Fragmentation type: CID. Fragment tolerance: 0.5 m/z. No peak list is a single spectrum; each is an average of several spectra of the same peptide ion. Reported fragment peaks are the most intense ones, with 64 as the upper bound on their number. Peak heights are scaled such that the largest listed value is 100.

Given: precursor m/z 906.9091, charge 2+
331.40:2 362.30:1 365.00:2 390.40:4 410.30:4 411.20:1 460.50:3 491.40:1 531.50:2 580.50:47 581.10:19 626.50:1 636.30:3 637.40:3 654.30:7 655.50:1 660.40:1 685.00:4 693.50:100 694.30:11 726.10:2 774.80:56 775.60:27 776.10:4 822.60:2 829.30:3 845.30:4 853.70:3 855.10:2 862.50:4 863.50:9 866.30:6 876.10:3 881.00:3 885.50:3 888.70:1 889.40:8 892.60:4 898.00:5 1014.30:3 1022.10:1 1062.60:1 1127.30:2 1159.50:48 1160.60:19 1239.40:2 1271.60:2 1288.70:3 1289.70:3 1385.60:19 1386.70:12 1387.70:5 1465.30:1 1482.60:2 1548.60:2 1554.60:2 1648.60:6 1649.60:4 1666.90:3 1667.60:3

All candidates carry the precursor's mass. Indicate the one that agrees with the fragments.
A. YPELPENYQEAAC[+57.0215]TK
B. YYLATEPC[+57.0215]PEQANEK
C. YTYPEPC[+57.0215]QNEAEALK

YTYPEPC[+57.0215]QNEAEALK (C). b and y ions matched: 4 for A, 3 for B and 16 for C.

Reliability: confident, 99%
Assigned peaks: y6 at 660.40 | y10 at 1159.50 | y10 2+ at 580.50 | y11 at 1288.70 | y12 at 1385.60 | y12 2+ at 693.50 | y13 2+ at 774.80 | b5 at 654.30 | b12 at 1482.60 | b14 at 1666.90 | y8-NH3 at 885.50 | b3-H2O at 410.30 | b5-H2O at 636.30 | b14-H2O at 1648.60 | prec-H2O 2+ at 898.00 | b3-H2O isotope at 411.20 | y10 isotope at 1160.60 | y11 isotope at 1289.70 | y12 isotope at 1386.70